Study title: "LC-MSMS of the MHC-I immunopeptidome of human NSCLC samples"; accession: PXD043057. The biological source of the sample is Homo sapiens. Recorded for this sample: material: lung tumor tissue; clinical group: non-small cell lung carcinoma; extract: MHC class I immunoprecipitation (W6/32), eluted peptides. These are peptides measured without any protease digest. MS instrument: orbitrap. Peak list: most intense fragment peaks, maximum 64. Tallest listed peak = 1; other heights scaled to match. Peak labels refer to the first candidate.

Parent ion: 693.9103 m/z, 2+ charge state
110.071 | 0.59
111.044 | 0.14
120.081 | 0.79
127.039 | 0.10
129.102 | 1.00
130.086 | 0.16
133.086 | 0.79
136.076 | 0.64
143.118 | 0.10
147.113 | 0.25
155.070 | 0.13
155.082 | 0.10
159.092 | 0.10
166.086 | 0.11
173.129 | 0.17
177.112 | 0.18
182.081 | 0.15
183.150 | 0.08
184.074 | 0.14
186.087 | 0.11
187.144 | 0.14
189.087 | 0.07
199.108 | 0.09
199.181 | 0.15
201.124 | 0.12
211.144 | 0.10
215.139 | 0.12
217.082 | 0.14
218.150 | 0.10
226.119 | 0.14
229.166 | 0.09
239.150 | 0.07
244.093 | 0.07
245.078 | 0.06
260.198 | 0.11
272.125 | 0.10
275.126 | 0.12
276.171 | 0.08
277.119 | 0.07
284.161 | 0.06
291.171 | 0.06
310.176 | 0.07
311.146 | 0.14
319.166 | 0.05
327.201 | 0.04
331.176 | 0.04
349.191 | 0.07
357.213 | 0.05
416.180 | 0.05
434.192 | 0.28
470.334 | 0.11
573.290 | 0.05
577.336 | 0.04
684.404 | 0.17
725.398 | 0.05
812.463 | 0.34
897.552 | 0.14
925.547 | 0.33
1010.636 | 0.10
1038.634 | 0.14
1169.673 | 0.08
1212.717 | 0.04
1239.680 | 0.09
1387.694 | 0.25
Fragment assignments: y1 +K (147.113), y2 +A (218.150), y3 +M (349.191), b2 +TV (201.124), b6 (684.404), b7 +Q (812.463), b8 +I (925.547), b9 +I (1038.634), b10 +M (1169.673), y1-H2O (129.102), y1-NH3 (130.086), a2 (173.129), a8 (897.552), a9 (1010.636)
Suggested sequence: TVLRVDQIIMAK
Confidence: very strong, 99%
Molecular formula: C61H111N17O17S
Theoretical neutral mass: 1385.8065 Da
Explained intensity: 30%
Bond coverage: 7 of 11
From protein: T-complex protein 1 subunit theta (CCT8, P50990)
Location: 517-528